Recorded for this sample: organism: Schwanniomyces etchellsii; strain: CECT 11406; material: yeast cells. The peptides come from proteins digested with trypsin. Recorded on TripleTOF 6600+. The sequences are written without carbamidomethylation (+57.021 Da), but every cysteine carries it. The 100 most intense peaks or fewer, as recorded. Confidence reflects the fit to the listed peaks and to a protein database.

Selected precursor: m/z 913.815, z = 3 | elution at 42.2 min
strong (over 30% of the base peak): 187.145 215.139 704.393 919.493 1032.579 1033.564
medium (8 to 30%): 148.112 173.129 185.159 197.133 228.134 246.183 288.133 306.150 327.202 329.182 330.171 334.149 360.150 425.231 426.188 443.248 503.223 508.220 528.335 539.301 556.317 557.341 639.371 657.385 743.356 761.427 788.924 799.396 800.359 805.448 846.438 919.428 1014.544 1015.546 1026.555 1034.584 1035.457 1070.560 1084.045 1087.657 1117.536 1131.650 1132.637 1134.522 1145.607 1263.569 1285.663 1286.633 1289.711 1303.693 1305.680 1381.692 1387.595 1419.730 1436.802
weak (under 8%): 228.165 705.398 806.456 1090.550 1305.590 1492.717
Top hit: TLIDLTCGTIGGTFGTVLNTPFDVVK (prob. 0.99)
Modified residues: only the fixed ones; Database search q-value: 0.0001; Observed mass: 2738.423 Da; Order not shown by the fragments: T1-L2, I3-D4, L5-T6, C7-G11, G12-T13, G15-T16, P21-D23, V25-K26
Assignments: 173.129 [y3^2+] | 187.145 [a2] | 197.133 [b2-H2O] | 215.139 [b2] | 228.134 [LN internal] | 246.183 [y2] | 327.202 [VLN internal] | 329.182 [LNT internal] | 443.248 [b4] | 639.371 [b6-H2O] | 657.385 [b6] | 704.393 [y6] | 705.398 [y6 isotope] | 788.924 [y15-H2O^2+] | 799.396 [b7-H2O] | 805.448 [y7] | 806.456 [y7 isotope] | 919.493 [y8] | 1015.546 [y9-NH3] | 1032.579 [y9] | 1070.560 [b10-H2O] | 1084.045 [y21-NH3^2+] | 1131.650 [y10] | 1145.607 [b11] | 1285.663 [b13-H2O] | 1289.711 [y12] | 1436.802 [y13]